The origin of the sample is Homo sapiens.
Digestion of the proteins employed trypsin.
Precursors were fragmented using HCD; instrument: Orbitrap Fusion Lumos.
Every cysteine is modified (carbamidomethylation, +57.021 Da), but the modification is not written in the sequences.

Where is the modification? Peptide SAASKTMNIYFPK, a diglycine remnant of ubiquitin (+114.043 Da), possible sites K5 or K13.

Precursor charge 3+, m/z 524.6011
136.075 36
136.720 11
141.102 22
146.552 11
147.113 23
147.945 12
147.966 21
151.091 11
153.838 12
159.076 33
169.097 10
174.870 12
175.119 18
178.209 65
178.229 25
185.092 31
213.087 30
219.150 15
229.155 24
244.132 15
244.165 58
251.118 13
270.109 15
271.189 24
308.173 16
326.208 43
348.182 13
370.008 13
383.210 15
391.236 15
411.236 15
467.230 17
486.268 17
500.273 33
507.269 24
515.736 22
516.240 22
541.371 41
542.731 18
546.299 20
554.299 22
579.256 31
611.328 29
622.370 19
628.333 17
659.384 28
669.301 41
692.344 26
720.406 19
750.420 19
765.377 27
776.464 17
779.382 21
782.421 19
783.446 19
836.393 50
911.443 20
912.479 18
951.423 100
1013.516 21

The assignment to K5 agrees with y(1) at 147.113, y(2) at 244.165 and y(8)^2 at 507.269, while the assignment to K13 does not. The peptide is SAASK[GG]TMNIYFPK, with the modification on K5.

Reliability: 0.99
Marked peaks:
136.075	immonium Y
147.113	y(1)
159.076	b(2)
244.165	y(2)
391.236	y(3)
507.269	y(8)^2
554.299	y(4)
628.333	y(9)^2
912.479	y(7)
1013.516	y(8)